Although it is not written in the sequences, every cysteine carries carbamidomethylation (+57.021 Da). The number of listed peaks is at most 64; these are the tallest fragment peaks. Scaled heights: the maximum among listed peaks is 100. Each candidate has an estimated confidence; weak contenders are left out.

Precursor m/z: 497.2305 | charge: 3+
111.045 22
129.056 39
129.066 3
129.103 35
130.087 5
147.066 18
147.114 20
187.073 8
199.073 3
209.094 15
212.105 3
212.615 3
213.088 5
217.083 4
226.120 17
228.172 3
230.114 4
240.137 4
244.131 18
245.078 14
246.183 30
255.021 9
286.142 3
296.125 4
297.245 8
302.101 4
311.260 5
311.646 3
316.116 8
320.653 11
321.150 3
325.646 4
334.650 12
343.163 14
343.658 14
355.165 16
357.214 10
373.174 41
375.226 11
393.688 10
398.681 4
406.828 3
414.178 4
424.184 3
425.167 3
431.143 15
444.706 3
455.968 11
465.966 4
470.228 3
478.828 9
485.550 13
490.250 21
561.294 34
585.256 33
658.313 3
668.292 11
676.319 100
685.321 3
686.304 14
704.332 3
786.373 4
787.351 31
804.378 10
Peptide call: DKEPDTQDADEVK
Probability correct: 0.99
Other contenders: nothing close
Modifications: none
Molecular formula: C60H96N16O28
Calculated monoisotopic mass: 1488.6580 Da
Mass error: +7.8 ppm
Share of listed intensity explained: 72%
Peak assignments: 129.103 = y1-H2O; 130.087 = y1-NH3; 147.114 = y1; 187.073 = internal DA; 199.073 = internal DT-H2O; 212.105 = internal TQ-H2O; 213.088 = internal PD; 217.083 = internal DT; 226.120 = b2-H2O; 228.172 = y2-H2O; 230.114 = internal TQ; 244.131 = b2; 245.078 = internal DE; 246.183 = y2; 302.101 = internal DAD; 316.116 = internal ADE; 334.650 = b6-H2O++; 343.658 = b6++; 355.165 = b3-H2O; 357.214 = y3-H2O; 373.174 = b3; 375.226 = y3; 393.688 = y7-H2O++; 398.681 = b7-H2O++; 431.143 = internal DADE; 444.706 = y8-NH3++; 470.228 = b4; 490.250 = y4; 561.294 = y5; 585.256 = b5; 658.313 = y6-H2O; 668.292 = b6-H2O; 676.319 = y6; 686.304 = b6; 786.373 = y7-H2O; 787.351 = y7-NH3; 804.378 = y7

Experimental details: Sampled organism(s): Homo sapiens. Proteins were digested with trypsin. Acquired with HCD fragmentation.